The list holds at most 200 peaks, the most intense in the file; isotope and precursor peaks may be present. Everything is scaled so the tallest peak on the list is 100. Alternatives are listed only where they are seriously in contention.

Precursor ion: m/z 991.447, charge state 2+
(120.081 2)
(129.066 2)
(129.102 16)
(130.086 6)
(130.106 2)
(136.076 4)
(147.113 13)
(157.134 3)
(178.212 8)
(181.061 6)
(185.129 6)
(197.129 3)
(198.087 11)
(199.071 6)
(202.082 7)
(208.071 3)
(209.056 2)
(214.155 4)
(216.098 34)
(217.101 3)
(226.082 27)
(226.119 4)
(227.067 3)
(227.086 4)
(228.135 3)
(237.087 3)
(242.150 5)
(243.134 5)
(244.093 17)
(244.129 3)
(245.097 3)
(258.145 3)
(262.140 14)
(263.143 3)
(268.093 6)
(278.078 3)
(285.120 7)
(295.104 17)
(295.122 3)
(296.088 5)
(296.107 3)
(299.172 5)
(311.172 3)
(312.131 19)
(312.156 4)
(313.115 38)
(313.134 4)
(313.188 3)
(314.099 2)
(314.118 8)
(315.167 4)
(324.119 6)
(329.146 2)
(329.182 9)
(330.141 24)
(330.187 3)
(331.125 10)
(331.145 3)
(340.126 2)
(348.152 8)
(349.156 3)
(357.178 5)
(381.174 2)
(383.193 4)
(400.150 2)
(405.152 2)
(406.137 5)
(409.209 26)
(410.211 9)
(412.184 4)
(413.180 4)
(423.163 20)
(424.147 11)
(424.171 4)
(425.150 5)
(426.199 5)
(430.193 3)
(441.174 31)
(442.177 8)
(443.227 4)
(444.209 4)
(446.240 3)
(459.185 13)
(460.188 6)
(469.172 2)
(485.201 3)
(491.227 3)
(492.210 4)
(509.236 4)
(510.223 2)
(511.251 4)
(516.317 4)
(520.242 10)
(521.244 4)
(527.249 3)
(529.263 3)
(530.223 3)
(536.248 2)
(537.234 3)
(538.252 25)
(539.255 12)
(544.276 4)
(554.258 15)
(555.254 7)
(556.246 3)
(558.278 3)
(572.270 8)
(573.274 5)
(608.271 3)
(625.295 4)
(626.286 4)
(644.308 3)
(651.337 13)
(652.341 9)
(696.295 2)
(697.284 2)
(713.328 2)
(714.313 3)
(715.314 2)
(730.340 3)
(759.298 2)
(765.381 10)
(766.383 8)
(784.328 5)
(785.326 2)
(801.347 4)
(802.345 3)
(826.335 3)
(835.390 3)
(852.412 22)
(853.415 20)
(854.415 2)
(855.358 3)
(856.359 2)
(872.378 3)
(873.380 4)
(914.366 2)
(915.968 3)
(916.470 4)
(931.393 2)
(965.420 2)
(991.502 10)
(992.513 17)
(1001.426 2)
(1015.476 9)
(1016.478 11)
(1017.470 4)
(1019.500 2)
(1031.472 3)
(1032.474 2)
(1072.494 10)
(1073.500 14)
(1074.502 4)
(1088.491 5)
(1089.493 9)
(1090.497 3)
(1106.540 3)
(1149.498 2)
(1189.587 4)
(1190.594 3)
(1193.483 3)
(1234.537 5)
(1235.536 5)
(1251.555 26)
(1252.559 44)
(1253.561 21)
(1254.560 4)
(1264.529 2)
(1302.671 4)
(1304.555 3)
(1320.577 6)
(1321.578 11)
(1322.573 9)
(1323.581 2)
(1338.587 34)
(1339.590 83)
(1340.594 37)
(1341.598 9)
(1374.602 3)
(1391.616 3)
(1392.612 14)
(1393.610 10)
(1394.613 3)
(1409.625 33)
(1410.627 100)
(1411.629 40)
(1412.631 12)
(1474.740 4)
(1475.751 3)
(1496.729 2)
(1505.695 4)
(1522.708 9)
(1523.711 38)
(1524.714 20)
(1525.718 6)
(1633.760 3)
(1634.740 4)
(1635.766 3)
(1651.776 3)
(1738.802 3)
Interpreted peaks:
y1+ +K: 147.113
y2+ +N(deam): 262.140
y3+ +F: 409.209
y6+ +SFS: 730.340
y11+: 1251.555
y11++: 626.286
b2+ +(pyro)-EN: 226.082
b11+: 1252.559
b12+ +S: 1339.590
y1-H2O+: 129.102
y1-NH3+: 130.086
y2-H2O+: 244.129
y5-H2O+: 625.295
y15-H2O+: 1738.802
b2-H2O+: 208.071
b2-NH3+: 209.056
b11-NH3+: 1235.536
b12-H2O+: 1321.578
a2+: 198.087
NRSY internal: 521.244
F immonium: 120.081
Y immonium: 136.076
y1-H2O+ isotope: 130.106
b2+ isotope: 227.086
y2+ isotope: 263.143
y3+ isotope: 410.211
b11+ isotope: 1253.561
b11+ 2nd isotope: 1254.560
b12-H2O+ isotope: 1322.573
b12-H2O+ 2nd isotope: 1323.581
b12+ isotope: 1340.594
b12+ 2nd isotope: 1341.598
Proposed peptide: (pyro)-ENRSYVAYTADSFSFN(deam)K - very likely
PTMs: cyclisation to pyroglutamate on the N-terminus and deamidation on N16 | Theoretical neutral mass: 1980.8854 Da | Matched intensity: 25% | Backbone bonds with an ion: 7 of 16 | Precursor neutral mass: 1980.879 Da | Order taken from the database: E1-N2, R3-V6, A7-D11, F13-S14

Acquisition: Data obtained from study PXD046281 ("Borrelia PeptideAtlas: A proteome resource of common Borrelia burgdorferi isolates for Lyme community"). The specimen is from Borreliella burgdorferi. Recorded for this sample: run type: fraction series; strain: B31-5A4; extract: total proteome, high pH reversed-phase fractionation; fraction: fraction 12.